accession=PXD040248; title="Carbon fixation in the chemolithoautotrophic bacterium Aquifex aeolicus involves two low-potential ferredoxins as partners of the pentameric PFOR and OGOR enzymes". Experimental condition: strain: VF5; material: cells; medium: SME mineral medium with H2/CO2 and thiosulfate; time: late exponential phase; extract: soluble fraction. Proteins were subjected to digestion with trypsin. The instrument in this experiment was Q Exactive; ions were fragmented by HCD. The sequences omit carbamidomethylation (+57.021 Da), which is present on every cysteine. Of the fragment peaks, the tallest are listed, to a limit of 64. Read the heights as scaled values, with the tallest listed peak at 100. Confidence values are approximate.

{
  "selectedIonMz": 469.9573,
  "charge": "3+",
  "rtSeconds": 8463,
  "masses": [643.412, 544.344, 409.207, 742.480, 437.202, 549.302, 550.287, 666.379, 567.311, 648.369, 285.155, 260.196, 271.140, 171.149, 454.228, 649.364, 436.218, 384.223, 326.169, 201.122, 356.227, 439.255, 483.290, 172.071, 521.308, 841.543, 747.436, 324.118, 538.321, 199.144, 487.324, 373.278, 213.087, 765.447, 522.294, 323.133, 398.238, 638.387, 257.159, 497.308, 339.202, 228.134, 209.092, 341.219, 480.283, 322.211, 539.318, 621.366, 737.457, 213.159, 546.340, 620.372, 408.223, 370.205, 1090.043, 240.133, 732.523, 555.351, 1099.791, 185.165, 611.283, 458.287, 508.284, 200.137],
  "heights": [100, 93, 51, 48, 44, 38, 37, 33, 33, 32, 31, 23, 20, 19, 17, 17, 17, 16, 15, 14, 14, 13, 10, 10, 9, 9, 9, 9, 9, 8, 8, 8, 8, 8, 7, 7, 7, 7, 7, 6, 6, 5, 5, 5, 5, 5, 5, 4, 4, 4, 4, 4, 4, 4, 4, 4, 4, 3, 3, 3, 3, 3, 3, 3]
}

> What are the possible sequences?
QPDILVVVGNILK 0.99

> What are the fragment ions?
260.20 y2, 373.28 y3, 487.32 y4, 544.34 y5, 643.41 y6, 322.21 y6++, 742.48 y7, 841.54 y8, 454.23 b4, 567.31 b5, 666.38 b6, 765.45 b7, 209.09 b2-NH3, 323.13 b3-H2O, 324.12 b3-NH3, 436.22 b4-H2O, 437.20 b4-NH3, 549.30 b5-H2O, 550.29 b5-NH3, 648.37 b6-H2O, 747.44 b7-H2O, 539.32 a5, 638.39 a6, 737.46 a7, 171.15 internal-VV-CO, 172.07 internal-GN, 185.17 internal-LV-CO, 199.14 internal-VV, 200.14 internal-NI-CO, 213.09 internal-PD, 213.16 internal-LV, 228.13 internal-NI, 271.14 internal-VGN, 285.16 internal-GNI, 326.17 internal-PDI, 341.22 internal-NIL, 370.21 internal-VVGN, 384.22 internal-VGNI, 398.24 internal-GNIL, 439.26 internal-PDIL, 538.32 internal-PDILV

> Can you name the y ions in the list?
y2, y3, y4, y5, y6, y7 and y8.

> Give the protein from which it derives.
Metallophosphoesterase TT1561-like domain-containing protein (aq_1956, O67769), residues 32 to 44.